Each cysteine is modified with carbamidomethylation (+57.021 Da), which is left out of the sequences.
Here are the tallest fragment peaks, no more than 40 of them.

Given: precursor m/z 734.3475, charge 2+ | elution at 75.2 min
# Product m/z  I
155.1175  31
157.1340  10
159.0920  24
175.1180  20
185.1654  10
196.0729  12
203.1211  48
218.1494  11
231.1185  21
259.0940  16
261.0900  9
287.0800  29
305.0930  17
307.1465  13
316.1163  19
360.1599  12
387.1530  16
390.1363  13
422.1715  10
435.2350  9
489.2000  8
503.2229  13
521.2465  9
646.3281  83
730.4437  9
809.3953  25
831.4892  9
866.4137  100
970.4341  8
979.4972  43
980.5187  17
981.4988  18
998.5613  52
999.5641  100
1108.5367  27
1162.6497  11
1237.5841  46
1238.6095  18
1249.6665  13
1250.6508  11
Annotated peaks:
mz,ion
175.1180,y1
203.1211,a2
231.1185,b2
259.0940,internal-EE
261.0900,internal-ME
360.1599,b3
435.2350,y3
489.2000,b4
646.3281,y5
809.3953,y6
866.4137,y7
979.4972,y8
1108.5367,y9
1237.5841,y10
Plausible peptides: {"VMEELGYPNPYR": 0.99}
Mods: none
Precursor error: -4.1 ppm
Cleavages seen: 8 of 11
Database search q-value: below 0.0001
Measured neutral mass: 1466.680 Da
Order taken from the database: V1-M2, P8-N9, P10-Y11

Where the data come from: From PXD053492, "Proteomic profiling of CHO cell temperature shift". Biological source: Cricetulus griseus. Conditions of this sample: strain: CHO-K1 (monoclonal antibody producing); material: cells; medium: SFM-II; treatment: 37 °C (no shift). Enzyme: trypsin. MS2 spectra: HCD, acquired on Orbitrap Eclipse.